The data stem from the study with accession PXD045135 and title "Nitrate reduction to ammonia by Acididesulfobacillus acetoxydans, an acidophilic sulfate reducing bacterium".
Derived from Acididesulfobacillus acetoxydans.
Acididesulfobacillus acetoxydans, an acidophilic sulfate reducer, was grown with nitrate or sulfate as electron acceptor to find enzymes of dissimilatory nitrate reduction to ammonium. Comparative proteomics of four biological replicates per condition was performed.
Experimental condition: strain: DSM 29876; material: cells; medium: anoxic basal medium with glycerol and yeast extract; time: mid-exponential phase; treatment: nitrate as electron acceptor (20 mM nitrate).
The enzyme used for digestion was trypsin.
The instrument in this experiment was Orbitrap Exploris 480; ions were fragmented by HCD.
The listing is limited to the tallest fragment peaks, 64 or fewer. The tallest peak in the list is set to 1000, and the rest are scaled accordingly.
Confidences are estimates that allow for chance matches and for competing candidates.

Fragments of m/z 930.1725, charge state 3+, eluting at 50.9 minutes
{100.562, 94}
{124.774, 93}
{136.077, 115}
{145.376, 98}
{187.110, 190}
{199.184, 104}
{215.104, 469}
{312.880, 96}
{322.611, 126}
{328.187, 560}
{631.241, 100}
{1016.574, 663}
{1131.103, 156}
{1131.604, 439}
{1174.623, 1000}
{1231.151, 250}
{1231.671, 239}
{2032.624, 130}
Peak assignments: 1174.623 y21++, 1016.574 y17++, 328.187 b3, 215.104 b2, 1231.151 y22++, 187.110 a2, 1131.103 y20++, 136.077 immonium Y
Proposed peptides:
* DVLISGGDPLTLSDERLEYIISNLR (tentative)
Neutral mass: 2787.496 Da